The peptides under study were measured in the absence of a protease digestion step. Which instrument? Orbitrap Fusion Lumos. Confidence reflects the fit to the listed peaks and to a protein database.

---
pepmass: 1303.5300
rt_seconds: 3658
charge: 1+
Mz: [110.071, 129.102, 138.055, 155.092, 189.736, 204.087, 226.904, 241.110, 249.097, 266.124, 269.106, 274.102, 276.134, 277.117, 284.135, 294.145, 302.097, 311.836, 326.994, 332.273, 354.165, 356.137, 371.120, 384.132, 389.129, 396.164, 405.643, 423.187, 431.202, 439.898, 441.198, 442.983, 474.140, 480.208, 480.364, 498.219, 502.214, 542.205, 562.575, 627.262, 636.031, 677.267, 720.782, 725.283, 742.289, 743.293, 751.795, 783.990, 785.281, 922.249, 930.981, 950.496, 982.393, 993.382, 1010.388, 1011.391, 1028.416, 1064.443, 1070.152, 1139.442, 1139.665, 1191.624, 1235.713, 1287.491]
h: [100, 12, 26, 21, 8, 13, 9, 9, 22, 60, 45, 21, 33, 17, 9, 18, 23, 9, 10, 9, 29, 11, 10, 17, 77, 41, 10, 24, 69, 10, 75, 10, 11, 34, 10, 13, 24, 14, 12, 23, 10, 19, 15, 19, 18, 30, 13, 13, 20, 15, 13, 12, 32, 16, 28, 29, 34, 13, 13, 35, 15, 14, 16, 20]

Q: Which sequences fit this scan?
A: (-17.03)-QELSGEDMHQF (99%)

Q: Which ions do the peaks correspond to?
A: immonium H (110.071), int(SGED) (389.129), b4+ (441.198), y3+ (431.202), b5-H2O+ (480.208), y2-H2O+ (276.134), a9+ (982.393), b3+ (354.165), b9+ iso1 (1011.391), b9+ (1010.388), int(GED) (302.097), b6+ (627.262), int(SGE) (274.102), y5+ (677.267), b7+ (742.289), y2+ (294.145), int(DMH) (384.132), b5+ (498.219)

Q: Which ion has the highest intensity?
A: m/z 110.071 is labelled immonium H, which refers to the immonium ion of histidine.

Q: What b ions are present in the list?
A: b3, b4, b5, b6, b7 and b9.

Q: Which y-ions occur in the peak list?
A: y2, y3 and y5.